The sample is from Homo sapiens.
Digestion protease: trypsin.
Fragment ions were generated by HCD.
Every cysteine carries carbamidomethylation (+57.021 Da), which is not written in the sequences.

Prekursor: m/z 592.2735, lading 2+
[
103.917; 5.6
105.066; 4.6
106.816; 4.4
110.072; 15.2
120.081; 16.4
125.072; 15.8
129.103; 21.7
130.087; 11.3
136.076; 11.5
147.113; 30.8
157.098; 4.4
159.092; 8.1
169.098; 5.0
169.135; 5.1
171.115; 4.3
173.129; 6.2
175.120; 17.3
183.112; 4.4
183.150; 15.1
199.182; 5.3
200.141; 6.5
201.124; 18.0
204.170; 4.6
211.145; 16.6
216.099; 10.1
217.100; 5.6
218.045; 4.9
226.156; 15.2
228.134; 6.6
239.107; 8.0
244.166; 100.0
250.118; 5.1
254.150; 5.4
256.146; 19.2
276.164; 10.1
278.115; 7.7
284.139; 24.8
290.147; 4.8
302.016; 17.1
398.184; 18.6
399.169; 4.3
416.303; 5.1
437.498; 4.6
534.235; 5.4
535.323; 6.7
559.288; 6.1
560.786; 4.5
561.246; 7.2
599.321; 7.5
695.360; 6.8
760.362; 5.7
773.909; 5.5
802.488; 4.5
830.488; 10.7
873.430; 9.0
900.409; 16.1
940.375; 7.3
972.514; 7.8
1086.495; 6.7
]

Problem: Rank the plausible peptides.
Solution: {"PWNYTYDPK": "secure, 99%"}

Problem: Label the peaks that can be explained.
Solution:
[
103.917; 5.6 ?
105.066; 4.6 ?
106.816; 4.4 ?
110.072; 15.2 ?
120.081; 16.4 ?
125.072; 15.8 ?
129.103; 21.7 y1-H2O
130.087; 11.3 y1-NH3
136.076; 11.5 immonium Y
147.113; 30.8 y1
157.098; 4.4 ?
159.092; 8.1 immonium W
169.098; 5.0 ?
169.135; 5.1 ?
171.115; 4.3 ?
173.129; 6.2 ?
175.120; 17.3 ?
183.112; 4.4 ?
183.150; 15.1 ?
199.182; 5.3 ?
200.141; 6.5 ?
201.124; 18.0 ?
204.170; 4.6 ?
211.145; 16.6 ?
216.099; 10.1 ?
217.100; 5.6 ?
218.045; 4.9 ?
226.156; 15.2 y2-H2O
228.134; 6.6 ?
239.107; 8.0 ?
244.166; 100.0 y2
250.118; 5.1 int(NY-CO)
254.150; 5.4 ?
256.146; 19.2 a2
276.164; 10.1 ?
278.115; 7.7 int(NY)
284.139; 24.8 b2
290.147; 4.8 ?
302.016; 17.1 ?
398.184; 18.6 b3
399.169; 4.3 ?
416.303; 5.1 ?
437.498; 4.6 ?
534.235; 5.4 ?
535.323; 6.7 ?
559.288; 6.1 ?
560.786; 4.5 ?
561.246; 7.2 b4
599.321; 7.5 ?
695.360; 6.8 ?
760.362; 5.7 ?
773.909; 5.5 ?
802.488; 4.5 ?
830.488; 10.7 ?
873.430; 9.0 ?
900.409; 16.1 y7
940.375; 7.3 b7
972.514; 7.8 ?
1086.495; 6.7 y8
]

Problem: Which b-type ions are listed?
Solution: b2, b3, b4 and b7.

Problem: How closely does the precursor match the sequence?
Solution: The theoretical m/z is 592.2746, which gives an error of -1.8 ppm.